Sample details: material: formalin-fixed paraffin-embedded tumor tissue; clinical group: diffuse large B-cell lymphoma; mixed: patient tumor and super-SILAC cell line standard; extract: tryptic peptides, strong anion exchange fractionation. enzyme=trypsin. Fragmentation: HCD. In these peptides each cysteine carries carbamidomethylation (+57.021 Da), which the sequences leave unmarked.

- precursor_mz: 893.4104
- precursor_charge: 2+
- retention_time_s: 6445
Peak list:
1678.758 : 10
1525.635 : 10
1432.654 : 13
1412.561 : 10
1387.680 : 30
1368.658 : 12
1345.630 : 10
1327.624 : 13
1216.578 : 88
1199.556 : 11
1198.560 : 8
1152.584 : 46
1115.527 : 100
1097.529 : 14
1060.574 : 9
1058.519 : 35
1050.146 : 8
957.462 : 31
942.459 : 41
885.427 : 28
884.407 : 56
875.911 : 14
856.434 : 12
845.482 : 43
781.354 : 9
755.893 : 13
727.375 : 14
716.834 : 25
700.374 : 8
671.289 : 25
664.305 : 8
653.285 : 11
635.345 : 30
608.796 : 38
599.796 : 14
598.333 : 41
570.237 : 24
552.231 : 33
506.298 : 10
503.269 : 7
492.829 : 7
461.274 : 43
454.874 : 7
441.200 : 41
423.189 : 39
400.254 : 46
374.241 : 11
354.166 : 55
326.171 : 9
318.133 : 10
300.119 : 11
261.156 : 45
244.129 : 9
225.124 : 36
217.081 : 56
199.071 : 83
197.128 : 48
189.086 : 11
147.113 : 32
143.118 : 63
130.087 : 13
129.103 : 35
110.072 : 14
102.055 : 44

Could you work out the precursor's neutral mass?
M = (m/z − 1.00728) × 2 = 1784.806 Da.

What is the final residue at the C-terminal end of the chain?
K, that is, lysine.

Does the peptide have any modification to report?
Yes, the peptide has cyclisation to pyroglutamate on the N-terminus.

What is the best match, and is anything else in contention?
#1 (pyro)-QLESETGTTEEHSLNK	99%

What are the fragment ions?
102.055: imm E, 110.072: imm H, 129.103: y1-H2O, 130.087: y1-NH3, 147.113: y1, 189.086: int ES-CO, 197.128: a2, 199.071: int ES-H2O, 217.081: int ES, 225.124: b2, 244.129: y2-NH3, 261.156: y2, 326.171: a3, 354.166: b3, 374.241: y3, 423.189: b4-H2O, 441.200: b4, 461.274: y4, 552.231: b5-H2O, 570.237: b5, 598.333: y5, 599.796: y11-H2O++, 608.796: y11++, 653.285: b6-H2O, 664.305: y12-H2O++, 671.289: b6, 716.834: y13++, 727.375: y6, 781.354: y14++, 884.407: prec-H2O++, 957.462: y8, 1058.519: y9, 1097.529: y10-H2O, 1115.527: y10, 1198.560: y11-H2O, 1199.556: y11-NH3, 1216.578: y11, 1327.624: y12-H2O, 1345.630: y12, 1432.654: y13

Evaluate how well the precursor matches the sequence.
By calculation the m/z is 893.4105, which means an error of -0.1 ppm.

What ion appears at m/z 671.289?
m/z 671.289, ion b6, the first 6 residues (QLESET), charge 1+.

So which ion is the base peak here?
Assignment for m/z 1115.527: y10, i.e. the last 10 residues (GTTEEHSLNK), charge 1+.